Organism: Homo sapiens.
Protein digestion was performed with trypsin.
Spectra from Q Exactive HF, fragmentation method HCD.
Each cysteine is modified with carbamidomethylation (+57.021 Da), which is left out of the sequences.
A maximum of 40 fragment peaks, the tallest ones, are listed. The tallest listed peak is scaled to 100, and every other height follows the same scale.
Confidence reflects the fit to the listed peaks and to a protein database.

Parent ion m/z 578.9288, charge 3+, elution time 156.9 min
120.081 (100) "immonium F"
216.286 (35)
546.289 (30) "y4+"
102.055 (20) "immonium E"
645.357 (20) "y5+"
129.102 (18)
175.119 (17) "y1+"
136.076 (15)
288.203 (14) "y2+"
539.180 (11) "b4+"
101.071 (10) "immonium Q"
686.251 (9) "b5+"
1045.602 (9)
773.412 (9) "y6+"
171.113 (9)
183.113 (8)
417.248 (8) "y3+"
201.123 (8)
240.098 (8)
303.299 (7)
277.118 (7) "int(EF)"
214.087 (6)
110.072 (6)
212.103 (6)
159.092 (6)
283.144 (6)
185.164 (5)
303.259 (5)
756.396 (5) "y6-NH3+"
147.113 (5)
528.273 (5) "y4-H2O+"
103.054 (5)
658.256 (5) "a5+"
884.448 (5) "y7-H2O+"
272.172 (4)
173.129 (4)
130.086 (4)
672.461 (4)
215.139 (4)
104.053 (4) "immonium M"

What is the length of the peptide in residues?
It has 13 residues.

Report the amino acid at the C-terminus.
Arginine (R).

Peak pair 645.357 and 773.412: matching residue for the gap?
The interval measures 128.055 and matches glutamine (Q), residue mass 128.059.

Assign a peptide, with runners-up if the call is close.
FM(ox)DEFFEQVEEIR
Posterior probability: 0.99